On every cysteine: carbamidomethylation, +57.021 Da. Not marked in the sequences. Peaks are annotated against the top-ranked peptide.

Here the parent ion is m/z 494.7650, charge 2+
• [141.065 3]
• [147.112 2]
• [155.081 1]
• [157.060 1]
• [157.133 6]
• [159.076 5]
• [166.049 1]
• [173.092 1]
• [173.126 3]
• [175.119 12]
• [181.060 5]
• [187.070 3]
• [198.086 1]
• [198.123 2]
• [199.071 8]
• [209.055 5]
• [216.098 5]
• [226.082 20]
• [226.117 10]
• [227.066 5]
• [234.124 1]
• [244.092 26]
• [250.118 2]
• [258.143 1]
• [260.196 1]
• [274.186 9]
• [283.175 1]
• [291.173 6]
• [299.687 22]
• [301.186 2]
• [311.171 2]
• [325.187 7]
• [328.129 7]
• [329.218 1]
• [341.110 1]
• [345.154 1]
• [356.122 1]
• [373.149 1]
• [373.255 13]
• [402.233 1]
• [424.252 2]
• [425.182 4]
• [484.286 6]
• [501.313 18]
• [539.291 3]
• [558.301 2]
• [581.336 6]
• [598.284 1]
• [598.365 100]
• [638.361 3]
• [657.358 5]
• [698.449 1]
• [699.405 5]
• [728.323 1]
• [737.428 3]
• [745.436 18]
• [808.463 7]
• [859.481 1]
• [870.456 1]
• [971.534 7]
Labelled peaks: 175.119 -> y1+ +R, 274.186 -> y2+ +V, 373.255 -> y3+ +V, 501.313 -> y4+ +Q, 598.365 -> y5+ +P, 299.687 -> y5++, 745.436 -> y6+ +F, 859.481 -> y7+ +N, 244.092 -> b2+ +EN, 484.286 -> y4-NH3+, 581.336 -> y5-NH3+, 291.173 -> y5-NH3++, 226.082 -> b2-H2O+, 227.066 -> b2-NH3+, 373.149 -> b3-H2O+, 216.098 -> a2+, 198.123 -> internal PQ-CO, 226.117 -> internal PQ, 325.187 -> internal PQV, 424.252 -> internal PQVV
Candidate peptides:
1) ENFPQVVR: confident, 99%
Theoretical neutral mass: 987.5138 Da; Precursor mass error: +1.7 ppm; Bonds covered: 7 of 7; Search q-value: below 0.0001

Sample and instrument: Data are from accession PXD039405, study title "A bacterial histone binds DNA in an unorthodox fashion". The sample: organism: Bdellovibrio bacteriovorus; material: cells; extract: whole cell extract; method: Q Exactive, HCD, 120 min gradient. Enzymatic digestion was performed using trypsin. Fragmented using HCD.